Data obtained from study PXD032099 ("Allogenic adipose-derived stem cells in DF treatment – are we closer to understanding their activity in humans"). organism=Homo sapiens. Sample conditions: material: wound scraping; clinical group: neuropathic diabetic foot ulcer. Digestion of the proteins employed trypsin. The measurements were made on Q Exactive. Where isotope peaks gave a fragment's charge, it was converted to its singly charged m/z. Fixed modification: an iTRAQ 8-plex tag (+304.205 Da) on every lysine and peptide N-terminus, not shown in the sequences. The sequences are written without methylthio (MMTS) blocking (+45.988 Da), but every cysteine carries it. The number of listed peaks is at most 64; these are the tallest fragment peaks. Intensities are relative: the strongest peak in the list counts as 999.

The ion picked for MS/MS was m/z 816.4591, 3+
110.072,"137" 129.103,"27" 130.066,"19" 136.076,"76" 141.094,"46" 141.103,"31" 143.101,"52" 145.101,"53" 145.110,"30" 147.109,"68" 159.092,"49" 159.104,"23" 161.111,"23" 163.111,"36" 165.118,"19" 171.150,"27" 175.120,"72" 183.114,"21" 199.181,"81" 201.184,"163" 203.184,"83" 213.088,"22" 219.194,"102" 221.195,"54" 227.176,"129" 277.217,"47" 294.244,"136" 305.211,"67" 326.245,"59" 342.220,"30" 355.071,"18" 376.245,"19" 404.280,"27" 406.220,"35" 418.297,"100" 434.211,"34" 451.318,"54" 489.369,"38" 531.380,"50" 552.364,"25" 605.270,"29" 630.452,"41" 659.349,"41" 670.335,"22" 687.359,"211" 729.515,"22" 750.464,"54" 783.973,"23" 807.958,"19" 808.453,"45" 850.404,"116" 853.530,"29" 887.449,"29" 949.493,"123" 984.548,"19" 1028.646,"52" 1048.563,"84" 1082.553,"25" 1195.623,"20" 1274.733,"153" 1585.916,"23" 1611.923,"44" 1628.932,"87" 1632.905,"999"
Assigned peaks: 175.120 y1 +R, 687.359 y5, 949.493 y7 +VY, 1048.563 y8 +V, 1274.733 y10 +LL, 670.335 y5-NH3, 136.076 immonium Y, 159.092 immonium W
Suggested sequence: EVGGEALGRLLVVYPWTQR (confidence 80%)
Observed mass: 2446.355 Da